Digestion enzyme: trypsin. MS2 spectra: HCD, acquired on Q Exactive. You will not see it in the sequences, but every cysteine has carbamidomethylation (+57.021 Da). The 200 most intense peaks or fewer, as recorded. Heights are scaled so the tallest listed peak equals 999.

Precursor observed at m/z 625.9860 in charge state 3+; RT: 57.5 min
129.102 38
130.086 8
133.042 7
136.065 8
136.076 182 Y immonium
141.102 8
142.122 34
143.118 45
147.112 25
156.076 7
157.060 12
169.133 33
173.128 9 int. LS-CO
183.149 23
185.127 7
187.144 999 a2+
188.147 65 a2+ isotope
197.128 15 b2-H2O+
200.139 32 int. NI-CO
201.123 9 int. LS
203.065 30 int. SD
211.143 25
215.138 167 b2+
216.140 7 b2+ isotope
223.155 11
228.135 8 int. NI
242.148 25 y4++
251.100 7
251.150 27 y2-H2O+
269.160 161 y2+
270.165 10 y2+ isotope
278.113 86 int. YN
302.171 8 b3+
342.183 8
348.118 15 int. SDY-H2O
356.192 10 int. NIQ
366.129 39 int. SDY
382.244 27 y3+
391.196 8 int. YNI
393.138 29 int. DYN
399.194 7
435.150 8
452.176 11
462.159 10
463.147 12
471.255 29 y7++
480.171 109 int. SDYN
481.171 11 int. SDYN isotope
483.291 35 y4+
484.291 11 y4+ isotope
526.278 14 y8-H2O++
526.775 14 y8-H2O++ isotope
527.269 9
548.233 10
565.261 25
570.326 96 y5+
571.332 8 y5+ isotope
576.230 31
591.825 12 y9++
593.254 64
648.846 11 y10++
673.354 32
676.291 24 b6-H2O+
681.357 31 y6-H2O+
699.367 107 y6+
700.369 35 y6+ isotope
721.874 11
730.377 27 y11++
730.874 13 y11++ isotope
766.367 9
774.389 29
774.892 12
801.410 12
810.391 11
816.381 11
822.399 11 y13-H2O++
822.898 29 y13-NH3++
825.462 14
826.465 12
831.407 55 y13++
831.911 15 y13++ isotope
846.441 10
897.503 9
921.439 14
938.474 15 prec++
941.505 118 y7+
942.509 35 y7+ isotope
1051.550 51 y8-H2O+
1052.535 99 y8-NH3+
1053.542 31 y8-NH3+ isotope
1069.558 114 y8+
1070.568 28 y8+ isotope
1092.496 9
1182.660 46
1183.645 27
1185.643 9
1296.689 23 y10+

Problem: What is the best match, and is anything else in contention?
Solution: TLSDYNIQK[GG]ESTLHL
Assignment confidence: very high, 99%

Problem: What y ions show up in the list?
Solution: y2, y3, y4, y5, y6, y7, y8, y9, y10, y11 and y13.

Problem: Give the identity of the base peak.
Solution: m/z 187.144 represents a2+, namely the first 2 residues (TL), charge 1+, minus CO.

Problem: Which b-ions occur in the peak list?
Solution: b2 and b3.

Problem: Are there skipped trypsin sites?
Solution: None were missed.